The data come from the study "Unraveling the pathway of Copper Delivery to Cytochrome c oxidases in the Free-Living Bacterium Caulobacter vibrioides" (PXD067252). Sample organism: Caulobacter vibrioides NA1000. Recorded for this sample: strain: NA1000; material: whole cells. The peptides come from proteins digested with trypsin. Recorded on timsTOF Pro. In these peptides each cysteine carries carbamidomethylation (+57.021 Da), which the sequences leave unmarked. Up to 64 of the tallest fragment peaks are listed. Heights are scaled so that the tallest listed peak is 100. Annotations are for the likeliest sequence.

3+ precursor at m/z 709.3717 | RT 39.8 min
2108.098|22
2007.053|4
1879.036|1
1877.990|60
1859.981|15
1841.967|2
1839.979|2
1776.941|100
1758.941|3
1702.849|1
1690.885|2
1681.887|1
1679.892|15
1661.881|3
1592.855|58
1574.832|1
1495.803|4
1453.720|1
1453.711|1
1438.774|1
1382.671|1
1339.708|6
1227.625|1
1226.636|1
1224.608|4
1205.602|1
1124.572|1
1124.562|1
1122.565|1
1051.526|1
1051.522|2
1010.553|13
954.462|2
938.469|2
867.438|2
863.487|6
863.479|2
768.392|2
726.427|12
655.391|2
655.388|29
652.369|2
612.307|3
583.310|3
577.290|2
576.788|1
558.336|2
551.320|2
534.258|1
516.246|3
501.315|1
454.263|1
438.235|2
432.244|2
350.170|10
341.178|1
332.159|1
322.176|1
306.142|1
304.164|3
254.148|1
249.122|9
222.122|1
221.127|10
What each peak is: 1776.941 y18, 1877.990 y19, 1592.855 y16, 655.388 y7, 1859.981 y19-18, 1679.892 y17, 1010.553 y10, 726.427 y8, 221.127 a2, 350.170 b3, 249.122 b2, 863.487 y9, 1339.708 y13, 1495.803 y15, 2007.053 y20-18, 1661.881 y17-18, 1758.941 y18-18, 583.310 int PGVITD, 516.246 b5-18, 432.244 y9^2, 558.336 y6, 438.235 int PSPGV, 551.320 int PSPGVI, 1438.774 y14, 1453.711 b14-18, 1382.671 b13-18, 254.148 int PGV, 322.176 a3, 501.315 y5, 534.258 b5, 1574.832 y16-18, 332.159 b3-18, 1226.636 y12
Call: TFTPSPGVITDFHAPGGLGVR, probability 99%
Mods: none
Precursor mass error: -1.1 ppm
Intensity explained: 84%
Cleavages seen: 14 of 20
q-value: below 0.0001
Organism: Caulobacter vibrioides